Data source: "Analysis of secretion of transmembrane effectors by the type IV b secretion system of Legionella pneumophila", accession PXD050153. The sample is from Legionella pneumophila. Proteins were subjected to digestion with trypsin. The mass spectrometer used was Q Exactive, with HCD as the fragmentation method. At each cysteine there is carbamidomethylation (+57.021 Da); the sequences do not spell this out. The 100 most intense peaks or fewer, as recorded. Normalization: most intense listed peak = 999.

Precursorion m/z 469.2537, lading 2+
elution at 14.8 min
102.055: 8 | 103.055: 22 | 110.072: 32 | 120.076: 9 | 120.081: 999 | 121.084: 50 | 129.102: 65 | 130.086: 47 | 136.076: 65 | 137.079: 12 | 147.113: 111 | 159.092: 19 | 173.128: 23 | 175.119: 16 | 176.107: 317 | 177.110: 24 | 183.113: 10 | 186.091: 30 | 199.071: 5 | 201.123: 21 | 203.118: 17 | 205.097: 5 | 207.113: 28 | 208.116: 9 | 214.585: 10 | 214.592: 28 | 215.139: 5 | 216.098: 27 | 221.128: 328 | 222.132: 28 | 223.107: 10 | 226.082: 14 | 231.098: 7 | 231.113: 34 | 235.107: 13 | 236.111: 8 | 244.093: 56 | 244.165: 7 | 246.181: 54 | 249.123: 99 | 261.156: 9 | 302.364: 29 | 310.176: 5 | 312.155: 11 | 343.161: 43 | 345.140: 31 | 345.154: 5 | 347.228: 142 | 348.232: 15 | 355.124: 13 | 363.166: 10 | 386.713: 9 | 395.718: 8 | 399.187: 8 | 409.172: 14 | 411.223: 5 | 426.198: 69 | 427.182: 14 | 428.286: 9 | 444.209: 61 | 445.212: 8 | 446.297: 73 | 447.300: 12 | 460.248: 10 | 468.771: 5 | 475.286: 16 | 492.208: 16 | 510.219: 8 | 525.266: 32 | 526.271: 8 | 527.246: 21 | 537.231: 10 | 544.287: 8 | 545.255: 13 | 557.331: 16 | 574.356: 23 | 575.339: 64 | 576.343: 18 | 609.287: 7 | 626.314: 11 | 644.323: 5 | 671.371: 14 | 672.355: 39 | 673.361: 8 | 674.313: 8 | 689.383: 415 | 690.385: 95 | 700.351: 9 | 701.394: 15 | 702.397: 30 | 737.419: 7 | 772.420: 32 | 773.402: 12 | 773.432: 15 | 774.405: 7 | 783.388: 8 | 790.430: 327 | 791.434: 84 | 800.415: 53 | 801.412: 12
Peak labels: 102.055 immonium E | 120.081 immonium F | 121.084 immonium F 13C | 129.102 y1-H2O | 130.086 y1-NH3 | 147.113 y1 | 173.128 VT-CO internal | 183.113 VT-H2O internal | 201.123 VT internal | 215.139 y4-NH3 2+ | 216.098 TN internal | 221.128 a2 | 222.132 a2 13C | 226.082 NE-H2O internal | 231.113 b2-H2O | 244.093 NE internal | 246.181 y2 | 249.123 b2 | 343.161 NEV internal | 345.140 TNE internal | 345.154 b3-H2O | 347.228 y3 | 348.232 y3 13C | 363.166 b3 | 386.713 y7-H2O 2+ | 395.718 y7 2+ | 428.286 y4-H2O | 444.209 TNEV internal | 445.212 TNEV internal 13C | 446.297 y4 | 447.300 y4 13C | 460.248 parent-H2O 2+ | 492.208 b4 | 557.331 y5-H2O | 575.339 y5 | 576.343 y5 13C | 671.371 y6-H2O | 672.355 y6-NH3 | 673.361 y6-NH3 13C | 674.313 b6-H2O | 689.383 y6 | 690.385 y6 13C | 772.420 y7-H2O | 773.402 y7-NH3 | 774.405 y7-NH3 13C | 790.430 y7 | 791.434 y7 13C
What it could be: {"FTNEVTVK": "confident"}
Formula: C42H68N10O14 | Calculated monoisotopic mass: 936.4916 Da | Precursor error: +1.3 ppm | Measured neutral mass: 936.493 Da